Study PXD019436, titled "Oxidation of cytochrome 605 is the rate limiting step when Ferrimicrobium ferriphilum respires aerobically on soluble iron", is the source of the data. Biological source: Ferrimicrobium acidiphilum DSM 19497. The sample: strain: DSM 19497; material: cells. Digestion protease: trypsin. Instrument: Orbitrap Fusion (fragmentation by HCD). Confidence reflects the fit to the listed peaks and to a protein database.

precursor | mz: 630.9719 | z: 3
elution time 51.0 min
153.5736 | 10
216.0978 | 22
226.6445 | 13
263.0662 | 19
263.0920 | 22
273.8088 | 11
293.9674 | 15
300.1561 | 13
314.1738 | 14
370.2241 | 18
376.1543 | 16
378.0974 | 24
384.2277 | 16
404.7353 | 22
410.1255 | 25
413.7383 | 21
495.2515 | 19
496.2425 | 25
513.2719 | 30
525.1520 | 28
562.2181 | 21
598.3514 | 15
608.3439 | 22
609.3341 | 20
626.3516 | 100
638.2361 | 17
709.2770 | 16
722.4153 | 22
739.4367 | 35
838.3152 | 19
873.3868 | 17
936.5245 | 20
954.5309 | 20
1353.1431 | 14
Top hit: QALAEIISQVEALDM[Oxidation]DE
Confidence: 99%
Close rivals: none in contention
Mods: oxidation on M15 | Formula: C79H131N19O32S | Explained intensity: 76% | Bond coverage: 11 of 16 | Precursor neutral mass: 1889.894 Da | Stretches of unproven order: Q1-A4, S8-Q9, D16-E17
Ion assignments: 263.0920 (y2), 410.1255 (y3), 525.1520 (y4), 638.2361 (y5), 709.2770 (y6), 838.3152 (y7), 384.2277 (b4), 513.2719 (b5), 626.3516 (b6), 739.4367 (b7), 954.5309 (b9), 873.3868 (y8-CH4SO), 495.2515 (b5-H2O), 496.2425 (b5-NH3), 608.3439 (b6-H2O), 609.3341 (b6-NH3), 722.4153 (b7-NH3), 936.5245 (b9-H2O), 216.0978 (internal SQ), 300.1561 (internal VEA), 314.1738 (internal LAE), 376.1543 (internal LDM[Oxidation]), 378.0974 (internal DM[Oxidation]D)